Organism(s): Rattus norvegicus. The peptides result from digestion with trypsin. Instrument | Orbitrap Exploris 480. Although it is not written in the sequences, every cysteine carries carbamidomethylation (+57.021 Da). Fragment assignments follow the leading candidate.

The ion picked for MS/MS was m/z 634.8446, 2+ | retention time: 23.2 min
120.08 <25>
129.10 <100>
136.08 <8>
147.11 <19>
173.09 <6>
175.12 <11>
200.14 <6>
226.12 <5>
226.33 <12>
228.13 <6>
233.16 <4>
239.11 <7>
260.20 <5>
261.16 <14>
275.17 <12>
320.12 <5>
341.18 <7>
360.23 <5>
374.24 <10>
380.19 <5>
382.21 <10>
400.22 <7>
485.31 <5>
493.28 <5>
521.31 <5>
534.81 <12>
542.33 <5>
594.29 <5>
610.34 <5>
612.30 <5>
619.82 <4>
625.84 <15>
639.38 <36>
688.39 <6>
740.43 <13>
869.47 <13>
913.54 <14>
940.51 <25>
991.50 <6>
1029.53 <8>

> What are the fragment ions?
{"y1-H2O": 129.10, "y6": 639.38, "y9": 940.51, "y1": 147.11, "parent-H2O++": 625.84, "y7": 740.43, "y8": 869.47, "y10++": 534.81, "b4-H2O": 382.21, "b4": 400.22, "a2": 173.09, "y4": 485.31, "int PGPQ": 380.19, "int PGPQI": 493.28, "y2": 260.20, "b6-H2O": 612.30, "y5": 542.33}

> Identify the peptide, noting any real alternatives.
EAKAETPGPQIK
Confidence: secure

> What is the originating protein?
Nuclear migration protein nudC (Nudc, Q63525), residues 94 to 105.

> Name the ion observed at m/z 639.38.
m/z: 639.38 | Ion: y6 | Description: the last 6 residues (PGPQIK), charge 1+

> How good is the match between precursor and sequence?
Taking 634.8459 as the calculated m/z, the error equals -2.0 ppm.

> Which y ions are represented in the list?
y1, y2, y4, y5, y6, y7, y8, y9 and y10.